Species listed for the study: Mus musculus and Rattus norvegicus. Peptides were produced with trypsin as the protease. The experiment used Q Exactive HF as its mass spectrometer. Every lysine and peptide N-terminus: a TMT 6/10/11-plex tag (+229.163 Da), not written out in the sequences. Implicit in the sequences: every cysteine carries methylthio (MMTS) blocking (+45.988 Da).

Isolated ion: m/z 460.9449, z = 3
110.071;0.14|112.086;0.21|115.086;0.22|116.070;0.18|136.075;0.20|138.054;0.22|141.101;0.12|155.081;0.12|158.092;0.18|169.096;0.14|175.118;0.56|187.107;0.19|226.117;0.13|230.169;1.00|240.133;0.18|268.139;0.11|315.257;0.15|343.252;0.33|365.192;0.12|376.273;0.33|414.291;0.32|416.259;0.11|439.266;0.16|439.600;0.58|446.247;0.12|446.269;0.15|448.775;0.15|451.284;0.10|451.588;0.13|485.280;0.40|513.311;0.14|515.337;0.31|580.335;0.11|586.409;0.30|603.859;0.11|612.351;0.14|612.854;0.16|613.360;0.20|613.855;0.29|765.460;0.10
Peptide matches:
- LATPQRPAAAR [99%]
PTMs: only the fixed ones | Calculated monoisotopic mass: 1379.8200 Da | Explained intensity: 44% | Backbone bonds with an ion: 5 of 10 | Source protein: Latent-transforming growth factor beta-binding protein 2 (Ltbp2, O35806) | Neutral mass: 1379.813 Da
Peak identities:
110.071;0.14 unassigned|112.086;0.21 imm(R-NH3)|115.086;0.22 unassigned|116.070;0.18 unassigned|136.075;0.20 unassigned|138.054;0.22 unassigned|141.101;0.12 unassigned|155.081;0.12 unassigned|158.092;0.18 y1-NH3|169.096;0.14 unassigned|175.118;0.56 y1|187.107;0.19 unassigned|226.117;0.13 unassigned|230.169;1.00 intact tag|240.133;0.18 internal-PAA|268.139;0.11 unassigned|315.257;0.15 a1|343.252;0.33 b1|365.192;0.12 unassigned|376.273;0.33 unassigned|414.291;0.32 b2|416.259;0.11 unassigned|439.266;0.16 unassigned|439.600;0.58 unassigned|446.247;0.12 unassigned|446.269;0.15 unassigned|448.775;0.15 b6²⁺|451.284;0.10 unassigned|451.588;0.13 unassigned|485.280;0.40 y5|513.311;0.14 unassigned|515.337;0.31 b3|580.335;0.11 unassigned|586.409;0.30 unassigned|603.859;0.11 b10²⁺|612.351;0.14 unassigned|612.854;0.16 unassigned|613.360;0.20 unassigned|613.855;0.29 unassigned|765.460;0.10 unassigned